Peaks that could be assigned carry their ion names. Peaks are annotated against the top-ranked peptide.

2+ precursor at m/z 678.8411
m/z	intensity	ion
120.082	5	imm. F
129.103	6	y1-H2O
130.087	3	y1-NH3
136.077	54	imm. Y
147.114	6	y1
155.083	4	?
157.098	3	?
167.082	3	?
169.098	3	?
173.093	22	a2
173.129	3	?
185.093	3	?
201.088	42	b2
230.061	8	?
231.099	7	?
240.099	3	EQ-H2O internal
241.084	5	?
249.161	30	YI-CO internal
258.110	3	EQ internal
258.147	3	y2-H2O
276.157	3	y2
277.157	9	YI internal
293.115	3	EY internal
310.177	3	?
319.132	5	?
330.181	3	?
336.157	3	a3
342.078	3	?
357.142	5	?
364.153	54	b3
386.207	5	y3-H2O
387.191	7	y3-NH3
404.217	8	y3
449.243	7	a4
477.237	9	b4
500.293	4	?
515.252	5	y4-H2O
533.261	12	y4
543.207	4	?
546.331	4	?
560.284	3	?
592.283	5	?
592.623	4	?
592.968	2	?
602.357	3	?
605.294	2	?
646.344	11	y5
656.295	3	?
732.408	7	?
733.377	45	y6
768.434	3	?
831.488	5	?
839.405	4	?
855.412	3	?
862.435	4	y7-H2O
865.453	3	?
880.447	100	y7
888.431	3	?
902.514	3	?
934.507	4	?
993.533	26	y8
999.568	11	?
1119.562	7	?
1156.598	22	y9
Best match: AEYIFSLEQEK (almost certain)
Modifications: none
Molecular formula: C62H93N13O21
Theoretical neutral mass: 1355.6609 Da
Mass error: +5.0 ppm
Share of listed intensity explained: 78%
Protein match: Transcription factor AP-4 (TFAP4, Q01664)
Location: 93-103
Residues whose order the peaks leave open: A1-E2

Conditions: The sample derives from Homo sapiens. The method of fragmentation was HCD.